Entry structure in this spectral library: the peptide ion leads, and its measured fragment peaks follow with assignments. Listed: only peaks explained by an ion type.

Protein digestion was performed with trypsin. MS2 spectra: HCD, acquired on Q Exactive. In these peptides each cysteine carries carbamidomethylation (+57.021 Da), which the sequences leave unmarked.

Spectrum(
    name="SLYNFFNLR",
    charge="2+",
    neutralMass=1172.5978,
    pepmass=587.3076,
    ions=[(86.097, 100, "L/I immonium"), (87.056, 9, "N immonium"), (120.081, 19, "F immonium"), (136.076, 86, "Y immonium"), (158.092, 3, "y1-NH3"), (173.128, 92, "a2"), (175.119, 24, "y1"), (201.123, 21, "b2"), (234.123, 3, "NF-CO internal"), (262.118, 4, "NF internal"), (271.176, 5, "y2-NH3"), (278.113, 11, "YN internal"), (288.203, 8, "y2"), (385.219, 4, "y3-NH3"), (402.245, 9, "y3"), (549.314, 20, "y4"), (696.381, 22, "y5"), (793.398, 6, "y6-NH3"), (810.424, 29, "y6"), (956.461, 4, "y7-NH3"), (973.487, 29, "y7")]
)
Est. probability: 0.99

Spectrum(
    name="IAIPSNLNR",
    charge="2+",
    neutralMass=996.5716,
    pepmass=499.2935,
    ions=[(70.066, 17, "P immonium"), (86.097, 100, "L/I immonium"), (157.097, 2, "PS-CO internal"), (157.133, 15, "a2"), (175.119, 6, "y1"), (185.092, 2, "PS internal"), (185.128, 41, "b2"), (289.161, 1, "y2"), (298.212, 2, "b3"), (299.134, 2, "PSN internal"), (342.177, 1, "y6-NH3 2+"), (350.690, 22, "y6 2+"), (402.245, 1, "y3"), (407.232, 1, "y7 2+"), (516.288, 2, "y4"), (603.320, 8, "y5"), (682.356, 2, "y6-H2O"), (683.347, 2, "y6-NH3"), (700.372, 48, "y6"), (813.456, 3, "y7"), (884.492, 3, "y8")]
)
Est. probability: 0.99

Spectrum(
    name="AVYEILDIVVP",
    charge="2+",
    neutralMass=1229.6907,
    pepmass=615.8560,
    ions=[(86.097, 28, "L/I immonium"), (116.071, 100, "y1"), (136.076, 15, "Y immonium"), (143.118, 16, "a2"), (171.113, 7, "b2"), (213.160, 1, "IV internal"), (215.139, 11, "y2"), (229.118, 2, "LD internal"), (293.113, 6, "YE internal"), (328.187, 2, "DIV internal"), (334.176, 2, "b3"), (342.202, 6, "ILD internal"), (406.197, 6, "YEI internal"), (427.255, 1, "DIVV internal"), (463.219, 11, "b4"), (576.302, 7, "b5"), (689.388, 1, "b6"), (804.414, 15, "b7"), (917.491, 4, "b8")]
)
Est. probability: 0.99

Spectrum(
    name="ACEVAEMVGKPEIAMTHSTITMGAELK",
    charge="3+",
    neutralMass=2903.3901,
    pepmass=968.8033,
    ions=[(201.087, 15, "AE internal"), (204.080, 12, "a2"), (227.102, 15, "PE internal"), (232.075, 72, "b2"), (260.196, 28, "y2"), (290.080, 19, "CE internal"), (300.155, 12, "EVA internal"), (332.127, 20, "AEM internal"), (340.186, 13, "PEI internal"), (361.117, 100, "b3"), (389.148, 27, "CEV internal"), (431.195, 15, "VAEM internal"), (432.191, 15, "a4"), (460.185, 36, "b4"), (517.298, 20, "y5"), (531.223, 15, "b5"), (594.308, 14, "y11 2+"), (648.339, 13, "y6"), (660.264, 22, "b6"), (749.385, 28, "y7"), (791.304, 17, "b7"), (862.467, 12, "y8"), (915.460, 40, "y17 2+"), (963.523, 20, "y9"), (1008.018, 28, "y19 2+"), (1050.550, 42, "y10"), (1057.553, 18, "y20 2+"), (1123.073, 14, "y21 2+"), (1123.573, 23, "y21 2+ 13C"), (1187.604, 35, "y11"), (1223.112, 23, "y23 2+"), (1288.656, 20, "y12"), (1419.697, 12, "y13"), (1490.735, 17, "y14"), (1829.911, 39, "y17")]
)
Est. probability: 0.99

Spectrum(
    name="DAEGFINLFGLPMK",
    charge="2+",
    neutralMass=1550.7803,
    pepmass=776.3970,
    ions=[(120.081, 31, "F immonium"), (129.102, 11, "y1-H2O"), (130.086, 8, "y1-NH3"), (147.113, 17, "y1"), (159.076, 41, "a2"), (169.060, 5, "b2-H2O"), (187.071, 48, "b2"), (201.087, 6, "AE internal"), (201.105, 12, "PM-CO internal"), (228.134, 10, "IN internal"), (229.101, 11, "PM internal"), (258.108, 5, "AEG internal"), (261.123, 5, "y2-NH3"), (278.153, 12, "y2"), (316.113, 11, "b3"), (318.181, 6, "GFI internal"), (334.139, 5, "EGF internal"), (357.195, 7, "y3-H2O"), (373.135, 14, "b4"), (375.205, 100, "y3"), (432.223, 8, "GFIN internal"), (488.288, 9, "y4"), (492.209, 7, "a5"), (520.203, 9, "b5"), (545.310, 23, "y5"), (692.379, 21, "y6"), (805.461, 8, "y7"), (919.506, 23, "y8"), (1032.591, 18, "y9"), (1236.681, 10, "y11")]
)
Est. probability: 0.99

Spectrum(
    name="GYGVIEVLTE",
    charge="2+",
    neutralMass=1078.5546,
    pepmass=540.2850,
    ions=[(84.045, 20, "E-H2O immonium"), (86.097, 100, "L/I immonium"), (102.055, 17, "E immonium"), (130.050, 13, "y1-H2O"), (136.076, 32, "Y immonium"), (148.060, 54, "y1"), (187.144, 5, "LT-CO internal"), (193.097, 40, "a2"), (201.123, 17, "EV-CO internal"), (215.139, 18, "LT internal"), (221.092, 15, "b2"), (229.118, 7, "EV internal"), (231.097, 14, "y2-H2O"), (243.134, 13, "IE internal"), (249.108, 53, "y2"), (270.181, 3, "GVI internal"), (278.113, 20, "b3"), (342.202, 11, "VIE internal"), (344.181, 11, "y3-H2O"), (349.187, 12, "a4"), (377.182, 11, "b4"), (399.223, 7, "GVIE internal")]
)
Est. probability: 0.99